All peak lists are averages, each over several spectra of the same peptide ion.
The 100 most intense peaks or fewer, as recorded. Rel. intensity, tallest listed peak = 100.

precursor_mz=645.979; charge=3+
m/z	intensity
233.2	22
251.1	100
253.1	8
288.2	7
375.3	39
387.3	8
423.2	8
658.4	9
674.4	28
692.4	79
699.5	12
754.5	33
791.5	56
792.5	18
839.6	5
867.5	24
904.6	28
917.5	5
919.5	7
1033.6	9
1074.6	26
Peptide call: DYPYAHDGLLVW[+15.9949]DSIR - almost certain, 99%
Elemental formula: C89H126N22O27 | Monoisotopic mass: 1934.9163 Da | Stretches of unproven order: D1-Y4, A5-D7, W12-D13, I15-R16
Peak identities: 288.2 y2, 375.3 y3, 692.4 y5, 791.5 y6, 904.6 y7, 1074.6 y9, 699.5 y12(2+), 919.5 b8, 674.4 y5-H2O, 387.3 y6-H2O(2+), 251.1 a2, 792.5 y6 M+1

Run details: Sample species: Zea mays. Precursors were fragmented using HCD. Fragment m/z values are accurate only to about 0.5.